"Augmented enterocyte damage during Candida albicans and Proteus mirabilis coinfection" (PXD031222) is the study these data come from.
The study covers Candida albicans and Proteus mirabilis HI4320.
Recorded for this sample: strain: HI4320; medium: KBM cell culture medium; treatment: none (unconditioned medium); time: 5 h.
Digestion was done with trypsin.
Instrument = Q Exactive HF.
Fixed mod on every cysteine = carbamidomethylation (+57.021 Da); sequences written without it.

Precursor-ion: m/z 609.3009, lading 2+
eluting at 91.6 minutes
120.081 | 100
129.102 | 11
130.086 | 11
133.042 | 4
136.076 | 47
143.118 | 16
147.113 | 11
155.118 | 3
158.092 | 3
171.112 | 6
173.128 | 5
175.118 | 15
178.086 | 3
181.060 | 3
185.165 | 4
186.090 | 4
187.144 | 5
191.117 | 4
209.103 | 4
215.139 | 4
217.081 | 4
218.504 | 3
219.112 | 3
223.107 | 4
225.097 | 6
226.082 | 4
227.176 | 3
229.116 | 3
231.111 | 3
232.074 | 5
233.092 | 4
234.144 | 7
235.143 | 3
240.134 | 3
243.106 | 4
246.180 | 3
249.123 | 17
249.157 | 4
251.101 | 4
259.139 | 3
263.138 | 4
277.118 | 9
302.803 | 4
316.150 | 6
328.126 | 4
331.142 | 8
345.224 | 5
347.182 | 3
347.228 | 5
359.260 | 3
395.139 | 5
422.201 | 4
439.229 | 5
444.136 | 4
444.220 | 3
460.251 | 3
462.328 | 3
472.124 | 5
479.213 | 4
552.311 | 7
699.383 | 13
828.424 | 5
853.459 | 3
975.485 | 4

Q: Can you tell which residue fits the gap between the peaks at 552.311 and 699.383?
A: gap=147.072; residue=phenylalanine (F); residue mass=147.068

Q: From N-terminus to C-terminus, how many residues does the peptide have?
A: The peptide is 9 residues long.

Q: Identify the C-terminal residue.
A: R, arginine.

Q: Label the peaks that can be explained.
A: y1 = 175.118; y3 = 439.229; y4 = 552.311; y5 = 699.383; y6 = 828.424; y7 = 975.485; b2 = 243.106; y1-NH3 = 158.092; y2-NH3 = 259.139; y3-NH3 = 422.201; b2-H2O = 225.097; b2-NH3 = 226.082; internal-FE-CO = 249.123; internal-FE = 277.118; imm(F) = 120.081; imm(Y) = 136.076

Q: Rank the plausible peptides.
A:
1) QNFEFLYTR | very strong

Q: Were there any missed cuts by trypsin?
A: None were missed.